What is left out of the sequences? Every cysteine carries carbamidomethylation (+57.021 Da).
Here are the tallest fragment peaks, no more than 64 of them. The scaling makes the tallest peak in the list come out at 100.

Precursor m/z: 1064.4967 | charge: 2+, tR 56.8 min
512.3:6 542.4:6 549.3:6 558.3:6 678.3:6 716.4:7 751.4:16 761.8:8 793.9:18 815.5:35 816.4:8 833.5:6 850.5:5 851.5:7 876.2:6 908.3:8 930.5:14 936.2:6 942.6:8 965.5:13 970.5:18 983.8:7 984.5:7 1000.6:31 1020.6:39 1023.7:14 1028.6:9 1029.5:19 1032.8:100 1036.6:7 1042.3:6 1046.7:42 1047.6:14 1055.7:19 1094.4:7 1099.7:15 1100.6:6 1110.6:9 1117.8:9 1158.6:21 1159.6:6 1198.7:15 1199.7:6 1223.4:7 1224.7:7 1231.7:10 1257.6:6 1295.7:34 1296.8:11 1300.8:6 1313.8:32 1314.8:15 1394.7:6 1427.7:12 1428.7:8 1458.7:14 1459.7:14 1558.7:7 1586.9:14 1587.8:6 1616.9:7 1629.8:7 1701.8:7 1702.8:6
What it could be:
#1 VTLLDGAYHEVDSSEM[Oxidation]AFK - 99%
Mods: oxidation on M16 | Theoretical neutral mass: 2126.9830 Da | Matched intensity: 46% | Backbone bonds with an ion: 9 of 18 | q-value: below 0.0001 | Organism: Cutibacterium granulosum | Residues the ladder does not order: V1-L4, G6-A7, S13-E15, M16-K19
Fragment matches:
| m/z | ion |
|---|---|
| 512.3 | y(4) |
| 815.5 | y(7) |
| 930.5 | y(8) |
| 1029.5 | y(9) |
| 1158.6 | y(10) |
| 1295.7 | y(11) |
| 1458.7 | y(12) |
| 1586.9 | y(14) |
| 793.9 | y(14)++ |
| 1701.8 | y(15) |
| 851.5 | y(15)++ |
| 542.4 | b(5) |
| 833.5 | b(8) |
| 970.5 | b(9) |
| 1099.7 | b(10) |
| 1198.7 | b(11) |
| 1313.8 | b(12) |
| 1616.9 | b(15) |
| 942.6 | a(9) |
| 1055.7 | precursor-H2O++ |
| 816.4 | y(7) isotope |
| 1100.6 | b(10) isotope |
| 1159.6 | y(10) isotope |
| 1199.7 | b(11) isotope |
| 1296.8 | y(11) isotope |
| 1314.8 | b(12) isotope |
| 1459.7 | y(12) isotope |
| 1587.8 | y(14) isotope |
| 1702.8 | y(15) isotope |

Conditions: Organism of origin: Cutibacterium granulosum DSM 20700. Enzyme used for proteolysis: trypsin. MS2 spectra: CID, acquired on Orbitrap Fusion Lumos. Fragment m/z values are accurate only to about 0.5.